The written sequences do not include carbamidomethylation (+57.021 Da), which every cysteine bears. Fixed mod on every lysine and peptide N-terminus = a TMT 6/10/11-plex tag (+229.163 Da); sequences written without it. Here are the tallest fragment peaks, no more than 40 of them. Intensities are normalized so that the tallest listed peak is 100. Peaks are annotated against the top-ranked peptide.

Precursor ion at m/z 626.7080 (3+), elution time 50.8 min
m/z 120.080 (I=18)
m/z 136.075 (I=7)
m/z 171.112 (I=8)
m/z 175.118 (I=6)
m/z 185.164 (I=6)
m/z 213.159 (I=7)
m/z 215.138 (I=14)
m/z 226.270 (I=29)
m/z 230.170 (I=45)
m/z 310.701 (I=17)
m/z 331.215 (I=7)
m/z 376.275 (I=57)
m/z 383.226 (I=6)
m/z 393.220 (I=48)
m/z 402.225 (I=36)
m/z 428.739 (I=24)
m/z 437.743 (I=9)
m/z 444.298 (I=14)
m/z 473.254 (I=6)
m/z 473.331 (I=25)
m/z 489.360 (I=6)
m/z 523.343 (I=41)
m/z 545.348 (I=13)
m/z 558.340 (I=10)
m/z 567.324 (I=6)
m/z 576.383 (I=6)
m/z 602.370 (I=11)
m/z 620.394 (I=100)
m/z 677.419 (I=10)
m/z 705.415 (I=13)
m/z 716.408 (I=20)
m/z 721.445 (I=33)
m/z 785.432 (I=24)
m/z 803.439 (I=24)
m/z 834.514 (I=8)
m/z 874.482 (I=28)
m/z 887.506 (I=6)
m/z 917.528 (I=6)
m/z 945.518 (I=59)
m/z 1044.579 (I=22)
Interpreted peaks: 620.39 y3; 945.52 b8; 376.28 y1; 230.17 tag ion; 523.34 y2; 721.45 y4; 874.48 b7; 785.43 b6-H2O; 803.44 b6; 1044.58 b9; 716.41 b5; 120.08 imm(F); 310.70 y3++; 444.30 b2; 215.14 internal IT; 545.35 b3; 602.37 b4; 834.51 y5; 171.11 internal AV; 331.22 b1; 213.16 internal VI; 185.16 internal VI-CO
Ranked matches:
#1 TITGNSAAVITPFK (almost certain)
Molecular formula: C80[13C]8H146N18[15N]2O24
Monoisotopic mass: 1877.1028 Da
Error: -0.3 ppm
Matched intensity: 69%
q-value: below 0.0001
Source protein: Nucleolar and spindle-associated protein 1 (NUSAP1, Q9BXS6)
Precursor neutral mass: 1877.102 Da

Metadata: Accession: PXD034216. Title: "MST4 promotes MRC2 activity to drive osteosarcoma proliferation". Taxonomy: Homo sapiens. Protein cleavage by trypsin. Tandem mass spectra were obtained on Orbitrap Fusion by means of HCD fragmentation.